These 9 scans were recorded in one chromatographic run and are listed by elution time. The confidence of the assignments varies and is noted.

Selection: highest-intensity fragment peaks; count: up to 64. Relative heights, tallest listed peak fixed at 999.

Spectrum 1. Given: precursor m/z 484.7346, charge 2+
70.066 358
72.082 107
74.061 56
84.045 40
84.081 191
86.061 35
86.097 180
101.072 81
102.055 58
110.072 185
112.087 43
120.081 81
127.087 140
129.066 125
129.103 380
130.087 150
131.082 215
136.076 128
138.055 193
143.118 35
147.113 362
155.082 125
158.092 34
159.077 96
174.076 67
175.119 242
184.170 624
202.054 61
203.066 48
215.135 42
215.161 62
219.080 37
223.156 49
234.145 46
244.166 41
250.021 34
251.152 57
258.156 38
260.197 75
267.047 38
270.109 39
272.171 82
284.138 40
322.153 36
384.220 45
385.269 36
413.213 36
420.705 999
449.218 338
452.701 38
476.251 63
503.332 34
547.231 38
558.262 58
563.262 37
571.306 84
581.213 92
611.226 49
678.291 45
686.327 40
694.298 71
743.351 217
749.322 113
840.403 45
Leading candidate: AGPGDC[Propionamide]HIK
Confidence: 0.75
Other candidates: none of these, 0.25
Interpreted peaks: 147.113 -> y1, 260.197 -> y2, 571.306 -> y4, 686.327 -> y5, 743.351 -> y6, 840.403 -> y7, 420.705 -> y7^2, 449.218 -> y8^2, 129.066 -> b2, 129.103 -> y1-H2O, 130.087 -> y1-NH3, 101.072 -> a2, 127.087 -> GP-CO internal, 155.082 -> GP internal, 223.156 -> HI-CO internal, 251.152 -> HI internal, 270.109 -> PGD internal, 581.213 -> PGDC[Propionamide]H internal, 694.298 -> PGDC[Propionamide]HI internal, 70.066 -> immonium P, 84.081 -> immonium K-NH3, 86.097 -> immonium L/I, 110.072 -> immonium H

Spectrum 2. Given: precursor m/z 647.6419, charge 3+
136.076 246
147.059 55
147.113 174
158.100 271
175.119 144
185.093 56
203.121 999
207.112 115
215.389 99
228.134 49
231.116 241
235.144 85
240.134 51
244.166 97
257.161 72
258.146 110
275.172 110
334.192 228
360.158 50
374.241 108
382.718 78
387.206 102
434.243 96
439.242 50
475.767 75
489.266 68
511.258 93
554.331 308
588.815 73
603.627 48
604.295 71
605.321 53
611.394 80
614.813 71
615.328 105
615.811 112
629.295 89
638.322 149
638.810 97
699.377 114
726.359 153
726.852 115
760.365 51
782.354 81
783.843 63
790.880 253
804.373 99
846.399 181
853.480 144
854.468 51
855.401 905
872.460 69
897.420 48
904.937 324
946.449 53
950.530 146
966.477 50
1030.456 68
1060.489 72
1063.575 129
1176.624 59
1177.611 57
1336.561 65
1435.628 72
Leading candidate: MVEEAERYKAEDDVQK as its M+1 isotope
Confidence: 0.99
Backbone bonds with an ion: 10 of 15
From protein: Molecular chaperones HSP70/HSC70, HSP70 superfamily (HSP, D8LI58)
Position in protein: 569-584
Organism: Ectocarpus siliculosus
Interpreted peaks: 147.113 -> y1, 275.172 -> y2, 374.241 -> y3, 489.266 -> y4, 604.295 -> y5, 804.373 -> y7, 726.359 -> y12^2, 790.880 -> y13^2, 855.401 -> y14^2, 904.937 -> y15^2, 603.627 -> y15^3, 231.116 -> b2, 360.158 -> b3, 783.843 -> b13^2, 257.161 -> y2-H2O, 258.146 -> y2-NH3, 846.399 -> y14-H2O^2, 203.121 -> a2, 228.134 -> VQ internal, 136.076 -> immonium Y

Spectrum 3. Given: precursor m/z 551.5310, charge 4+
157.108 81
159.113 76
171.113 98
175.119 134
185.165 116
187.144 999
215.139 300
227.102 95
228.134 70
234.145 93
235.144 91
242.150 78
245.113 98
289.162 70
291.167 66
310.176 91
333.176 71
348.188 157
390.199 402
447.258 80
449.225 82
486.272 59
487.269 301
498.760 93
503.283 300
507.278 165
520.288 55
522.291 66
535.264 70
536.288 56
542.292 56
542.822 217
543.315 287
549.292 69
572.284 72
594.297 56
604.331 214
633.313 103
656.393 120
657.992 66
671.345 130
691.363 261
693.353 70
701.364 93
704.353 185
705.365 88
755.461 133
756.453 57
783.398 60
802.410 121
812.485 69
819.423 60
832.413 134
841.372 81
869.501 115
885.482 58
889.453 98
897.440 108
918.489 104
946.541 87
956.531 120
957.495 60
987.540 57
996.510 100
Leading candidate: TIVGDRKDPEVC[Propionamide]QSTLGGEK
Confidence: 0.35
Other candidates: none of these, 0.65
Interpreted peaks: 333.176 -> y3, 390.199 -> y4, 503.283 -> y5, 604.331 -> y6, 691.363 -> y7, 819.423 -> y8, 701.364 -> y19^3, 215.139 -> b2, 885.482 -> b8, 187.144 -> a2, 228.134 -> LGG internal

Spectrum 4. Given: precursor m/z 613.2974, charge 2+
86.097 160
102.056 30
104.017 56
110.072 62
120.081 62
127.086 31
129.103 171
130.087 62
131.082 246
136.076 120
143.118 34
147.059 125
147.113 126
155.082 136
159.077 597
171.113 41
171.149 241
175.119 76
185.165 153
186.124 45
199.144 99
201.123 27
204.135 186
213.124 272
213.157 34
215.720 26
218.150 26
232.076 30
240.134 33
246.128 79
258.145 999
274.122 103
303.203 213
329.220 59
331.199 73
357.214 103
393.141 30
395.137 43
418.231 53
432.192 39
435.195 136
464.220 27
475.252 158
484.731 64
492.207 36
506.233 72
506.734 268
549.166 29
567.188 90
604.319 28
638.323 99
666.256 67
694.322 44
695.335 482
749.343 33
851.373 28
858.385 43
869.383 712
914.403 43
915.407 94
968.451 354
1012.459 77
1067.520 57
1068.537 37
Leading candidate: SAVVC[Propionamide]GYGDVGK
Confidence: 0.90
Backbone bonds with an ion: 9 of 11
From protein: Adenosylhomocysteinase (SAH1, D7G8Q4)
Position in protein: 260-271
Organism: Ectocarpus siliculosus
Interpreted peaks: 147.113 -> y1, 204.135 -> y2, 303.203 -> y3, 418.231 -> y4, 475.252 -> y5, 695.335 -> y7, 869.383 -> y8, 435.195 -> y8^2, 968.451 -> y9, 484.731 -> y9^2, 1067.520 -> y10, 159.077 -> b2, 258.145 -> b3, 357.214 -> b4, 129.103 -> y1-H2O, 130.087 -> y1-NH3, 186.124 -> y2-H2O, 851.373 -> y8-H2O, 240.134 -> b3-H2O, 131.082 -> a2, 329.220 -> a4, 143.118 -> AV-CO internal, 171.113 -> AV internal, 171.149 -> VV-CO internal, 199.144 -> VV internal, 232.076 -> C[Propionamide]G internal, 246.128 -> VC[Propionamide]-CO internal, 274.122 -> VC[Propionamide] internal, 393.141 -> GYGD internal, 395.137 -> C[Propionamide]GY internal, 136.076 -> immonium Y

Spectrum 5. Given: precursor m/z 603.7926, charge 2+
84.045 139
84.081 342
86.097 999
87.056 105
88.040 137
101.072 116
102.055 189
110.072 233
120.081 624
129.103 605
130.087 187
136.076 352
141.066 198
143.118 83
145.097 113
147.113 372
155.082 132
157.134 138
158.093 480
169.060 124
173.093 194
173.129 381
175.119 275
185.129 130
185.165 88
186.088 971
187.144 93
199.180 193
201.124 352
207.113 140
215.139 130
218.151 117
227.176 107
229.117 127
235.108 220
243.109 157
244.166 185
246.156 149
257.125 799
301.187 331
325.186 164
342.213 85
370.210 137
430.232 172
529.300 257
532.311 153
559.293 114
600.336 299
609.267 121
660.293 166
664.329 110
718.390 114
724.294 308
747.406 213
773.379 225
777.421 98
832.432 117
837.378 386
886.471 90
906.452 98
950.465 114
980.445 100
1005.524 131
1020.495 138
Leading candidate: NAGMNWSAQVK as its M+1 isotope
Confidence: 0.99
Backbone bonds with an ion: 6 of 10
From protein: Photosystem II stability/assembly factor HCF136 (HCF, D7FML1)
Position in protein: 226-236
Organism: Ectocarpus siliculosus
Interpreted peaks: 147.113 -> y1, 532.311 -> y5, 718.390 -> y6, 832.432 -> y7, 1020.495 -> y9, 186.088 -> b2, 243.109 -> b3, 129.103 -> y1-H2O, 130.087 -> y1-NH3, 169.060 -> b2-NH3, 87.056 -> a1, 158.093 -> a2, 84.045 -> immonium Q-NH3, 84.081 -> immonium K-NH3, 101.072 -> immonium Q

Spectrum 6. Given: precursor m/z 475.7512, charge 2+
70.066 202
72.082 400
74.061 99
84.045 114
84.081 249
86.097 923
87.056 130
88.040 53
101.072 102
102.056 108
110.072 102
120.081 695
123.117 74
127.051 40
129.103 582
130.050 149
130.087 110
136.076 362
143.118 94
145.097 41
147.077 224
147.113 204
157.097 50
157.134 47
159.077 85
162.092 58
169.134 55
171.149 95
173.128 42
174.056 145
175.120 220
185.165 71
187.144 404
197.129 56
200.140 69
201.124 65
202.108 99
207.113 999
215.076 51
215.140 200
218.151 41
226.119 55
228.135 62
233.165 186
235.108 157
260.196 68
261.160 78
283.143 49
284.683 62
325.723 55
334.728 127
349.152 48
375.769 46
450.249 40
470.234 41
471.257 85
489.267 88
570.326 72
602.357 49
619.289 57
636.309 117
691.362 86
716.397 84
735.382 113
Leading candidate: SFNLKDVQ
Confidence: 0.40
Other candidates: none of these, 0.60
Interpreted peaks: 147.077 -> y1, 489.267 -> y4, 602.357 -> y5, 716.397 -> y6, 235.108 -> b2, 349.152 -> b3, 130.050 -> y1-NH3, 228.135 -> y2-H2O, 471.257 -> y4-H2O, 207.113 -> a2, 72.082 -> immonium V, 84.045 -> immonium Q-NH3, 84.081 -> immonium K-NH3, 86.097 -> immonium L/I, 87.056 -> immonium N, 88.040 -> immonium D, 101.072 -> immonium Q, 120.081 -> immonium F

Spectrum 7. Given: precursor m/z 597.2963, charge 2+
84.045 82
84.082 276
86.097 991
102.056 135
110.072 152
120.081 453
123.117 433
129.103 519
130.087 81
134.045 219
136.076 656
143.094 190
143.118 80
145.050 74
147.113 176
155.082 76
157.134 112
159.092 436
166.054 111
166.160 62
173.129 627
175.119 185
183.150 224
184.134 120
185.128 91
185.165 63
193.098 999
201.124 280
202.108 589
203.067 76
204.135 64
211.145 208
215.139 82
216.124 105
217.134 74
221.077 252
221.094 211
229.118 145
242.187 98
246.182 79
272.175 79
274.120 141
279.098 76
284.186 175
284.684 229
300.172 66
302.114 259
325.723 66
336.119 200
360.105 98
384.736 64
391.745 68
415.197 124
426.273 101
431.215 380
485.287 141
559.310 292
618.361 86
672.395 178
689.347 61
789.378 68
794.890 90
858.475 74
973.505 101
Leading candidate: GYDWLKPISN[Deamidated]
Confidence: 0.99
Backbone bonds with an ion: 7 of 9
From protein: Uncharacterized protein ycf16 (ycf16, D1J705)
Position in protein: 248-257
Organism: Ectocarpus siliculosus
Interpreted peaks: 134.045 -> y1, 221.077 -> y2, 431.215 -> y4, 559.310 -> y5, 672.395 -> y6, 858.475 -> y7, 221.094 -> b2, 336.119 -> b3, 203.067 -> y2-H2O, 193.098 -> a2, 415.197 -> DWL internal, 426.273 -> KPIS internal, 84.082 -> immonium K-NH3, 86.097 -> immonium L/I, 136.076 -> immonium Y, 159.092 -> immonium W

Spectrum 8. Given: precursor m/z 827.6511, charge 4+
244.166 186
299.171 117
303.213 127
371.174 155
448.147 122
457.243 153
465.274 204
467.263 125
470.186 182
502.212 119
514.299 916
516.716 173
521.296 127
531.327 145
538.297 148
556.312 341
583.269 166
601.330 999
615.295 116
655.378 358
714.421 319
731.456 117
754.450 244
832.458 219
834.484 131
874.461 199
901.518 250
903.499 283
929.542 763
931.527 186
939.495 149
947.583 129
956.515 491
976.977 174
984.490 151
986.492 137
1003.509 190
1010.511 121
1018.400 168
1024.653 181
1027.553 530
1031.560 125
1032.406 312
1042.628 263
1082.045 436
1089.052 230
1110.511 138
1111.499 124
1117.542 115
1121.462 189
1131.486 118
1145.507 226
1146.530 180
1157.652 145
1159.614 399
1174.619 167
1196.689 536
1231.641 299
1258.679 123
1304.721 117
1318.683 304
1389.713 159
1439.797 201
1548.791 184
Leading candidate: M[Oxidation]DNAKPC[Propionamide]GGAIPLC[Carbamidomethyl]MIDEFDLPTSIIDRK
Confidence: 0.35
Other candidates: none of these, 0.65
Interpreted peaks: 303.213 -> y2, 531.327 -> y4, 929.542 -> y8, 465.274 -> y8^2, 1042.628 -> y9, 1157.652 -> y10, 1304.721 -> y11, 1548.791 -> y13, 976.977 -> y16^2, 1082.045 -> y18^2, 448.147 -> b4, 516.716 -> b10^2, 1145.507 -> b11, 514.299 -> y4-NH3, 714.421 -> y6-NH3, 299.171 -> GGAI internal, 371.174 -> PLC[Carbamidomethyl] internal, 502.212 -> PLC[Carbamidomethyl]M internal, 615.295 -> PLC[Carbamidomethyl]MI internal

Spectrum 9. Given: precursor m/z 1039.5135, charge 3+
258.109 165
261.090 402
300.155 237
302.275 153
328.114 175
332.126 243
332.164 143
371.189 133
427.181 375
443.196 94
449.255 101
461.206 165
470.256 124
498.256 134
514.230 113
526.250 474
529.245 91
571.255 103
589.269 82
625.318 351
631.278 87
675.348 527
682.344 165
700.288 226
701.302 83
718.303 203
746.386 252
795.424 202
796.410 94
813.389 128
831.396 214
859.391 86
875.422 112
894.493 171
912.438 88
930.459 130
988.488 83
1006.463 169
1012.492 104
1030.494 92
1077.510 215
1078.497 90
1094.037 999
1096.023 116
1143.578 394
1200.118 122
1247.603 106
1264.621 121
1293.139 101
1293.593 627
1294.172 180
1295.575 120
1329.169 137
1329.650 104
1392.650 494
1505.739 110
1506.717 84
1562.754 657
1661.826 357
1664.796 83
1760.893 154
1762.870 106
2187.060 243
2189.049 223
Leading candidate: SIMEAGELVPDDVVVGIVSEAMEAPEC[Carbamidomethyl]K[Methyl]K
Confidence: 0.80
Other candidates: SIMEAGELVPDDVVVGIVSEAMEAPEC[Carbamidomethyl]KK[Methyl], 0.10
The site of the modification is ambiguous.
From protein: Adenylate kinase (adenylate, D7FV44)
Position in protein: 73-101
Organism: Ectocarpus siliculosus
Interpreted peaks (best match): 449.255 -> y3, 675.348 -> y5, 746.386 -> y6, 875.422 -> y7, 1006.463 -> y8, 1077.510 -> y9, 1293.593 -> y11, 1392.650 -> y12, 1505.739 -> y13, 1562.754 -> y14, 1661.826 -> y15, 1760.893 -> y16, 2187.060 -> y20, 1094.037 -> y20^2, 1143.578 -> y21^2, 1200.118 -> y22^2, 1264.621 -> y23^2, 1293.139 -> y24^2, 332.164 -> b3, 461.206 -> b4, 589.269 -> b6, 718.303 -> b7, 831.396 -> b8, 930.459 -> b9, 1506.717 -> y28-NH3^2, 443.196 -> b4-H2O, 514.230 -> b5-H2O, 571.255 -> b6-H2O, 700.288 -> b7-H2O, 813.389 -> b8-H2O, 912.438 -> b9-H2O, 258.109 -> EAG internal, 261.090 -> ME internal, 300.155 -> GEL internal, 328.114 -> PDD internal, 332.126 -> MEA internal, 427.181 -> VPDD internal, 526.250 -> PDDVV internal, 529.245 -> PEC[Carbamidomethyl]K[Methyl] internal, 625.318 -> PDDVVV internal

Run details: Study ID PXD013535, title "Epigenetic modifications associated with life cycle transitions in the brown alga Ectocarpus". Organism: Ectocarpus siliculosus. The protein sample was treated with trypsin for digestion. The instrument was Q Exactive HF-X, and the fragmentation method was HCD.